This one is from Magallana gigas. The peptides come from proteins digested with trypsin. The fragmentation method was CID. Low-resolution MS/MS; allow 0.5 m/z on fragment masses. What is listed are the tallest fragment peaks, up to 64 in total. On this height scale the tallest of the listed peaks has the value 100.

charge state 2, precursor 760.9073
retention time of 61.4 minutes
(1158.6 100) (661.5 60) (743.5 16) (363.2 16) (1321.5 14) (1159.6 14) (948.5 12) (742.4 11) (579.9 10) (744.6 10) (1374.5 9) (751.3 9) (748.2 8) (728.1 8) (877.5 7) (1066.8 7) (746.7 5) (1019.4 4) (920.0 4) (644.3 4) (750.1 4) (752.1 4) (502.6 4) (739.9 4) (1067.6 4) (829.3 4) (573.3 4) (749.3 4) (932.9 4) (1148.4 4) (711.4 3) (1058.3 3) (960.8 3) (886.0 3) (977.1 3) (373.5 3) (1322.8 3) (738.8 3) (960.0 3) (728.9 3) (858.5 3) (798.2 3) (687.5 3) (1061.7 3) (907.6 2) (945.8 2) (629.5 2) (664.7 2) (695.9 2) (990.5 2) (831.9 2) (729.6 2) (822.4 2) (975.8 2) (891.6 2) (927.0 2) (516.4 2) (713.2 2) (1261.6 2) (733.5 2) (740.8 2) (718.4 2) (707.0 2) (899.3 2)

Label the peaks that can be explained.
y10 at 1158.6, y11^2 at 661.5, b3 at 363.2, y11 at 1321.5, y10 iso1 at 1159.6, y8 at 948.5, y10^2 at 579.9, b12 at 1374.5, y6 at 748.2, y7 at 877.5, b9 at 1019.4, b6 at 644.3, b5 at 573.3, y6 iso1 at 749.3, b10 at 1148.4, b11 at 1261.6

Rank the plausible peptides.
AQYPIAEM(ox)VELLK, 0.99

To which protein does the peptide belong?
NAD(P) transhydrogenase, mitochondrial (CGI_10012611, K1QU53), residues 1122 to 1134 (shared; other genes: 1).